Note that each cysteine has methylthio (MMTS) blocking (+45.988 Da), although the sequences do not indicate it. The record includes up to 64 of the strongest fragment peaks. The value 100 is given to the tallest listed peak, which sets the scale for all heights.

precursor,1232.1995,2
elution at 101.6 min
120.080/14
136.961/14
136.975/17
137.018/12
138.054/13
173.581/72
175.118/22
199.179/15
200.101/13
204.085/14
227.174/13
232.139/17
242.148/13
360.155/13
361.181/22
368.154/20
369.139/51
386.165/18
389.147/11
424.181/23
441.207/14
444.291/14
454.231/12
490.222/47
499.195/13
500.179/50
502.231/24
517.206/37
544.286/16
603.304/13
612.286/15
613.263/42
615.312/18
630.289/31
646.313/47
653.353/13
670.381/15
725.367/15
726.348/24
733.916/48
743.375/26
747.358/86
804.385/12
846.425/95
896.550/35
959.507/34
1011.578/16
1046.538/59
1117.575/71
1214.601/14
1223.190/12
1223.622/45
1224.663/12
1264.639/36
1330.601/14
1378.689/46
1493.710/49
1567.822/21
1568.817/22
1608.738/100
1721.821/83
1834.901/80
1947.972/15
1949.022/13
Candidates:
* VLEVLQLSDALRDDILPELGVR, 90%
Calculated monoisotopic mass: 2462.3744 Da
Explained intensity: 11%
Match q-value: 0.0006
Protein match: Cysteine--tRNA ligase, cytoplasmic (Cars1, Q9ER72)
Protein positions: 690-711
Order not fixed by the main ion series: V1-D9, A10-D13, P17-E18, L19-V21
Interpreted peaks:
mz,ion
175.118,y1
444.291,y4
670.381,y6
896.550,y8
1011.578,y9
733.916,y13++
1567.822,b14
653.353,y6-NH3
1223.190,precursor-H2O++
1568.817,b14 13C
Likely also present: QAADMILLDDNFASIVTGVEEGR/2 at m/z 1232.60, with b2 200.101, y2 232.139, y3 361.181, b4 386.165, y4 490.222, b5 517.206, b6 630.289, y6 646.313, b7 743.375, y7 747.358, y8 846.425, y9 959.507, y10 1046.538, y11 1117.575, y12 1264.639, y13 1378.689, y14 1493.710, y15 1608.738, y16 1721.821, y17 1834.901

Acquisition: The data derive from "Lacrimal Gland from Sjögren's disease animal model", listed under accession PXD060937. Source species: Mus musculus. Sample details: material: lacrimal gland; strain: NOR/LtJ (NOD-derived); health: Sjögren's disease model (dry eye); time: 38 weeks of age; extract: urea lysate, S-Trap tryptic digest. Peptides were generated by digestion with trypsin. Fragment spectra were generated by HCD and measured on Orbitrap Fusion ETD.